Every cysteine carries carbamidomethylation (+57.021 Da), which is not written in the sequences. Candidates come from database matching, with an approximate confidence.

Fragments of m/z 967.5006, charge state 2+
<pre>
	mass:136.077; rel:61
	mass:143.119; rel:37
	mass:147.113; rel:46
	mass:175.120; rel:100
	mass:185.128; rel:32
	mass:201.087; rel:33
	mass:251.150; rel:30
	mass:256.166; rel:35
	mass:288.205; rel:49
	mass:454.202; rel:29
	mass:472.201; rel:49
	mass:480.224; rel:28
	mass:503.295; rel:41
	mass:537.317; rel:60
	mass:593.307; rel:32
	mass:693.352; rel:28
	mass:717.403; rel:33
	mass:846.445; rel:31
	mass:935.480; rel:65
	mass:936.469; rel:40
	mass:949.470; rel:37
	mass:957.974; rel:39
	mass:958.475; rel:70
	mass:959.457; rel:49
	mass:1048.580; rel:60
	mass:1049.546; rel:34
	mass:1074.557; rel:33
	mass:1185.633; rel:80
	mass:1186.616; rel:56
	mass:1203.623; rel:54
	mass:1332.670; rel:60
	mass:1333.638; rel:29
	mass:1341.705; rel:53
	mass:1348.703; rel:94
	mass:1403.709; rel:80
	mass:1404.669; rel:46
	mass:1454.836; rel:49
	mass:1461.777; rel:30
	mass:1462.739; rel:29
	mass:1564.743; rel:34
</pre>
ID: GPEGVPGERGLPGEGFPGPK (confidence 0.65) / LLAALM(ox)DDEVGSGEDLLR isolated at M+1 (confidence 0.05)
Neutral mass: 1932.987 Da
Marked peaks under the best match:
- y1, 147.113
- b13-H2O^2, 593.307
- b10, 936.469
- b11, 1049.546
- b13-NH3, 1186.616
- b13, 1203.623
- b14, 1332.670

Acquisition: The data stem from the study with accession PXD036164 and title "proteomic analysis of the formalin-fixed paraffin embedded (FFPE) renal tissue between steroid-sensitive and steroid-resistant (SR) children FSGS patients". Species: Homo sapiens. Sample details: material: kidney biopsy, formalin-fixed paraffin-embedded; clinical group: focal segmental glomerulosclerosis (children). Digestion enzyme: trypsin. Instrument and fragmentation method: Q Exactive HF, HCD.